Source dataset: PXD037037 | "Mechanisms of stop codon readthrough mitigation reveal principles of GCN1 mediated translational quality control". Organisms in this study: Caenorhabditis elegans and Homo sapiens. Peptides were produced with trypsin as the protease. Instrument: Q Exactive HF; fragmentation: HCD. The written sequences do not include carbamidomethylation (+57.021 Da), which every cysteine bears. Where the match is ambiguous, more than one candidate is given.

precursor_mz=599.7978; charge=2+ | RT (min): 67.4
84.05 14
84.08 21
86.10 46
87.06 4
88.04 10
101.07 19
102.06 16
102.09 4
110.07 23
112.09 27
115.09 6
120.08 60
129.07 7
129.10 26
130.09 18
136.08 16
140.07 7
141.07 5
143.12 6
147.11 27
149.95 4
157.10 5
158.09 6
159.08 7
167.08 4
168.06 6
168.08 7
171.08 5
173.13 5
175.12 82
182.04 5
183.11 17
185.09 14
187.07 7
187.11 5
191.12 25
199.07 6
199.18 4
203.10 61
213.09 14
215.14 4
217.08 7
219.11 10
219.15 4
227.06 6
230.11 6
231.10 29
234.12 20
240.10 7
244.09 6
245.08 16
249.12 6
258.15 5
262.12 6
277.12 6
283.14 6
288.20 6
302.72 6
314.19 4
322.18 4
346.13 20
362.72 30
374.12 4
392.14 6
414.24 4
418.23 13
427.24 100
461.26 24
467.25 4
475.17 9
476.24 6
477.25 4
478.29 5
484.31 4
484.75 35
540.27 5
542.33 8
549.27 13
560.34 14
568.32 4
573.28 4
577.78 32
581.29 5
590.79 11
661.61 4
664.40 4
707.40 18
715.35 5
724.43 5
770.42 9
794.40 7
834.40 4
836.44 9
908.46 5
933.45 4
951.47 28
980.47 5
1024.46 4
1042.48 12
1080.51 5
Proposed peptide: TEDEFVFRR
Match probability: 99%
Mods: none | Molecular formula: C53H79N15O17 | Theoretical neutral mass: 1197.5778 Da | Mass error: +2.7 ppm | Intensity explained: 54% | Bonds covered: 6 of 8 | Protein: Lipoprotein (C01G6.3, Q17572) | Residues whose order the peaks leave open: F5-V6, F7-R8
Fragment annotation: immonium E-H2O at 84.05, immonium D at 88.04, immonium E at 102.06, immonium R-NH3 at 112.09, immonium F at 120.08, y1-NH3 at 158.09, y1 at 175.12, a2 at 203.10, b2-H2O at 213.09, internal ED-CO at 217.08, internal ED-H2O at 227.06, b2 at 231.10, internal ED at 245.08, internal EF-CO at 249.12, internal EF at 277.12, y2-NH3 at 314.19, b3 at 346.13, y5++ at 362.72, internal DEF at 392.14, y6-H2O++ at 418.23, y6++ at 427.24, y3-NH3 at 461.26, b4 at 475.17, y7-NH3++ at 476.24, y3 at 478.29, y7++ at 484.75, y8-H2O++ at 540.27, y8++ at 549.27, parent-H2O++ at 590.79, y5-NH3 at 707.40, y5 at 724.43, y6-NH3 at 836.44, y7-NH3 at 951.47, y8-NH3 at 1080.51